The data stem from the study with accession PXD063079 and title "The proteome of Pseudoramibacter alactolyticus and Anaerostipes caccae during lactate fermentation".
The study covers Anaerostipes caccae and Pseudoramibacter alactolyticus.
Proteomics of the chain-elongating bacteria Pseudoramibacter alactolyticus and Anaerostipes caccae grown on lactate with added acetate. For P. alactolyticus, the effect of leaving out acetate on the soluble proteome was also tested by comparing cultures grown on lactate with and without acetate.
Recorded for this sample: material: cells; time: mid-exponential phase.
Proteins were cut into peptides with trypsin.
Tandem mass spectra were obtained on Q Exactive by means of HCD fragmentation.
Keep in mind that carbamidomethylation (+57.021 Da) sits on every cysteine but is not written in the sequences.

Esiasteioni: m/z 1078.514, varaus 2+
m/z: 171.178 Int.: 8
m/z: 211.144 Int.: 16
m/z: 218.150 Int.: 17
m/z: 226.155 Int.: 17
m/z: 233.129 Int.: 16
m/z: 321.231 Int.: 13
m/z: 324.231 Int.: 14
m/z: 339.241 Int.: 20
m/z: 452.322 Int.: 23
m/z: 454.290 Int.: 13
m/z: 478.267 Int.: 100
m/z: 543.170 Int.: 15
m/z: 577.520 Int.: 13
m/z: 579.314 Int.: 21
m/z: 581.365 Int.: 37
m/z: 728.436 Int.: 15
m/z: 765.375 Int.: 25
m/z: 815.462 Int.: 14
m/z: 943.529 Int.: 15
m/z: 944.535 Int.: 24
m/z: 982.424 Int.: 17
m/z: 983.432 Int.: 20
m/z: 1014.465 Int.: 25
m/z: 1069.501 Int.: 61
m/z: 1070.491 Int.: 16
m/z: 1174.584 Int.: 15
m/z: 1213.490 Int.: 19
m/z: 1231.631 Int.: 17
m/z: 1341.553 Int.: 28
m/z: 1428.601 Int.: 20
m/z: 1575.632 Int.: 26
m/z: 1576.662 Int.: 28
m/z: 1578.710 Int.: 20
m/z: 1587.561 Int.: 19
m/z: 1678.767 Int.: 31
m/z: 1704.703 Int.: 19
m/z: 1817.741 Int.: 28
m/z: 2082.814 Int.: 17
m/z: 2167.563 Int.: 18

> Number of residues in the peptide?
20 residues long.

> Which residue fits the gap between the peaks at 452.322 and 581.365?
The observed gap, 129.043, agrees with the residue mass of glutamate (E), 129.043.

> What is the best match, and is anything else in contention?
KPLLEFSGACAGCGETPYAK
Confidence in the match: 0.99

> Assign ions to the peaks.
218.150: y2
478.267: y4
579.314: y5
765.375: y7
982.424: y9
1213.490: y11
1341.553: y13
1428.601: y14
1575.632: y15
1704.703: y16
1014.465: y19^2
226.155: b2
339.241: b3
452.322: b4
581.365: b5
728.436: b6
815.462: b7
943.529: b9
1174.584: b11
1231.631: b12
1678.767: b16
321.231: b3-H2O
1069.501: p-H2O^2
211.144: internal-PL
983.432: y9 isotope

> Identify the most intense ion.
You are looking at y4 at m/z 478.267, which corresponds to the last 4 residues (PYAK), charge 1+.

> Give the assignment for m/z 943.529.
The peak at m/z 943.529 is assigned to b9, which represents the first 9 residues (KPLLEFSGA), charge 1+.